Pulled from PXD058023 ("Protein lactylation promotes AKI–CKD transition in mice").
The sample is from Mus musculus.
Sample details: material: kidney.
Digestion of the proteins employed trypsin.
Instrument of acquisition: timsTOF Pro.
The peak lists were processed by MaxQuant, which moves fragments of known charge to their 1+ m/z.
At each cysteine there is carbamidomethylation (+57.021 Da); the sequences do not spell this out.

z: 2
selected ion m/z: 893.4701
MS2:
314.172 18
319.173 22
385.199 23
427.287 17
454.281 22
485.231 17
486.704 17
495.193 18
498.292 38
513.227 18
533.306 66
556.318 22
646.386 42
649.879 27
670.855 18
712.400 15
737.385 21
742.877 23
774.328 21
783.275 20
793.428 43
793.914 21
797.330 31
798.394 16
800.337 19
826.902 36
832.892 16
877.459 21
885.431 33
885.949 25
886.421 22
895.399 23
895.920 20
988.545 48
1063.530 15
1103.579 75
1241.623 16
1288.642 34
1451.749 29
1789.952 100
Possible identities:
1. AELALGENNEVLK(hib)SGR | 0.40
Precursor neutral mass: 1784.926 Da
Fragment matches:
- 533.306: y4
- 988.545: y8
- 793.428: y14++
- 646.386: y5
- 498.292: b5
- 1288.642: y11
- 895.399: b9-NH3
- 319.173: y3
- 314.172: b3
- 798.394: b8